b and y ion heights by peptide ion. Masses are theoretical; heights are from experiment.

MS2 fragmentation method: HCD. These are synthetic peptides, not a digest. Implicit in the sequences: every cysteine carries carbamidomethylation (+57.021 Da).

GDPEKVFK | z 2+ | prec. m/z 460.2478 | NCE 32
147.113 | 8 y1,
173.056 | 12 b2,
270.108 | 1 b3,
294.181 | 7 y2,
325.697 | 1 y5^2+,
374.224 | 100 y6^2+,
393.250 | 6 y3,
399.151 | 1 b4,
431.737 | 3 y7^2+,
521.345 | 10 y4,
527.246 | 1 b5,
626.314 | 2 b6,
650.387 | 12 y5,
747.440 | 23 y6,
773.383 | 1 b7,
862.467 | 1 y7

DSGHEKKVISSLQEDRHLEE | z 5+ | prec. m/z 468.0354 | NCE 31
148.060 | 100 y1,
203.066 | 10 b2,
277.103 | 9 y2,
342.177 | 4 y5^2+,
390.187 | 11 y3,
390.191 | 11 y9^3+,
391.693 | 5 b7^2+,
397.147 | 3 b4,
399.691 | 7 y6^2+,
441.227 | 9 b8^2+,
464.212 | 15 y7^2+,
497.769 | 19 b9^2+,
526.189 | 5 b5,
528.241 | 62 y8^2+,
541.285 | 12 b10^2+,
584.783 | 44 y9^2+,
584.801 | 44 b11^2+,
603.974 | 6 b16^3+,
628.299 | 20 y10^2+,
641.344 | 8 b12^2+,
649.661 | 6 b17^3+,
671.815 | 33 y11^2+,
728.357 | 10 y12^2+,
777.892 | 6 y13^2+,
927.417 | 10 y7,
1055.475 | 5 y8

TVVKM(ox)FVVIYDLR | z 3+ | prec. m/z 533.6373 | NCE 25
175.119 | 4 y1,
201.123 | 34 b2,
283.650 | 6 y4^2+,
288.203 | 51 y2,
300.192 | 3 b3,
340.192 | 18 y5^2+,
361.699 | 13 b6^2+,
389.727 | 6 y6^2+,
403.230 | 21 y3,
411.233 | 30 b7^2+,
428.287 | 2 b4,
460.767 | 12 b8^2+,
517.309 | 1 b9^2+,
566.293 | 100 y4,
575.322 | 4 b5,
650.360 | 16 y10^2+,
679.377 | 94 y5,
699.894 | 27 y11^2+,
722.391 | 34 b6,
749.429 | 1 y12^2+,
778.446 | 91 y6,
821.459 | 43 b7,
877.514 | 2 y7,
920.527 | 32 b8,
1024.583 | 1 y8,
1033.611 | 3 b9,
1171.618 | 2 y9

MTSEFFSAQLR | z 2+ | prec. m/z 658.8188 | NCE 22
175.119 | 7 y1,
233.095 | 52 b2,
288.203 | 11 y2,
320.127 | 2 b3,
416.262 | 13 y3,
434.737 | 5 y7^2+,
449.170 | 26 b4,
487.299 | 21 y4,
542.775 | 22 y9^2+,
574.331 | 68 y5,
593.299 | 16 y10^2+,
596.238 | 25 b5,
721.399 | 94 y6,
743.307 | 13 b6,
830.339 | 4 b7,
868.468 | 85 y7,
901.376 | 3 b8,
997.510 | 23 y8,
1029.435 | 5 b9,
1084.542 | 100 y9,
1142.519 | 5 b10,
1185.590 | 19 y10

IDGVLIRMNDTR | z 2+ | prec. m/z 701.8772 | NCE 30
175.119 | 7 y1,
229.118 | 2 b2,
276.167 | 100 y2,
286.140 | 2 b3,
385.208 | 2 b4,
453.235 | 1 y7^2+,
587.822 | 52 y10^2+,
636.277 | 1 y5,
645.335 | 1 y11^2+,
1127.588 | 72 b10,
1228.635 | 1 b11

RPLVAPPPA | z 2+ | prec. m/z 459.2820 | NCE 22
187.108 | 5 y2,
254.161 | 1 b2,
269.179 | 4 b5^2+,
284.160 | 21 y3,
317.705 | 100 b6^2+,
366.232 | 29 b7^2+,
367.245 | 1 b3,
381.213 | 43 y4,
414.758 | 6 b8^2+,
452.250 | 5 y5,
466.314 | 7 b4,
537.351 | 75 b5,
634.404 | 22 b6,
731.456 | 4 b7,
761.456 | 1 y8

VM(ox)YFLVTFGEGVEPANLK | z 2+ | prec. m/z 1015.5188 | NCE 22
147.113 | 6 y1,
247.111 | 16 b2,
260.197 | 9 y2,
374.240 | 8 y3,
410.174 | 14 b3,
542.330 | 88 y5,
557.243 | 16 b4,
670.327 | 37 b5,
671.372 | 29 y6,
769.395 | 54 b6,
827.462 | 26 y8,
870.443 | 13 b7,
892.467 | 7 y16^2+,
956.505 | 16 y9,
1013.526 | 69 y10,
1017.511 | 24 b8,
1074.533 | 4 b9,
1160.595 | 37 y11,
1203.575 | 11 b10,
1260.597 | 8 b11,
1261.642 | 100 y12,
1359.665 | 21 b12,
1360.711 | 36 y13,
1473.795 | 19 y14,
1488.708 | 33 b13,
1620.863 | 7 y15,
1770.841 | 2 b16,
1783.927 | 11 y16,
1883.925 | 3 b17

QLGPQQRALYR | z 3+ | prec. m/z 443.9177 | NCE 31
175.119 | 5 y1,
242.150 | 1 b2,
299.171 | 1 b3,
338.182 | 2 y2,
339.706 | 3 y5^2+,
396.224 | 1 b4,
403.735 | 10 y6^2+,
451.266 | 2 y3,
467.764 | 17 y7^2+,
516.291 | 20 y8^2+,
522.303 | 4 y4,
544.802 | 100 y9^2+,
578.317 | 1 b10^2+,
601.344 | 12 y10^2+

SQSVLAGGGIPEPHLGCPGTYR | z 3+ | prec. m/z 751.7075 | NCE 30
175.119 | 4 y1,
216.098 | 57 b2,
297.156 | 2 y5^2+,
303.130 | 26 b3,
338.182 | 2 y2,
402.198 | 7 b4,
515.282 | 4 b5,
530.753 | 10 y9^2+,
579.280 | 87 y10^2+,
586.320 | 1 b6,
593.304 | 22 y5,
643.801 | 2 y11^2+,
692.327 | 100 y12^2+,
748.869 | 5 y13^2+,
753.335 | 7 y6,
757.384 | 1 b9,
777.380 | 6 y14^2+,
805.891 | 13 y15^2+,
810.356 | 46 y7,
834.402 | 59 y16^2+,
869.920 | 52 y17^2+,
923.440 | 28 y8,
926.462 | 39 y18^2+,
975.996 | 6 y19^2+,
1019.512 | 17 y20^2+,
1060.499 | 8 y9,
1157.552 | 53 y10,
1286.595 | 4 y11,
1383.647 | 71 y12

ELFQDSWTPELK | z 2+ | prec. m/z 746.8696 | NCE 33
147.113 | 12 y1,
243.134 | 36 b2,
260.197 | 27 y2,
390.202 | 3 b3,
486.292 | 100 y4,
518.261 | 1 b4,
552.272 | 2 y9^2+,
587.340 | 30 y5,
625.806 | 2 y10^2+,
633.288 | 2 b5,
720.320 | 1 b6,
773.419 | 12 y6,
860.451 | 25 y7,
975.478 | 49 y8,
1103.537 | 15 y9,
1250.605 | 15 y10

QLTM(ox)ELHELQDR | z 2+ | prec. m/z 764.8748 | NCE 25
175.119 | 62 y1,
242.150 | 31 b2,
290.146 | 14 y2,
418.204 | 19 y3,
531.289 | 51 y4,
619.276 | 14 b5,
644.304 | 99 y10^2+,
660.331 | 63 y5,
700.846 | 39 y11^2+,
732.360 | 14 b6,
797.390 | 100 y6,
910.474 | 39 y7,
1039.517 | 31 y8,
1287.600 | 20 y10

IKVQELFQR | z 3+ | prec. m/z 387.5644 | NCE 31
175.119 | 30 y1,
225.627 | 4 y3^2+,
242.186 | 5 b2,
282.169 | 3 y4^2+,
299.682 | 1 b5^2+,
303.178 | 35 y2,
341.255 | 3 b3,
356.224 | 1 b6^2+,
450.246 | 100 y3,
469.313 | 3 b4,
524.301 | 10 y8^2+,
563.330 | 30 y4,
598.356 | 10 b5,
692.373 | 13 y5,
820.431 | 22 y6,
919.500 | 12 y7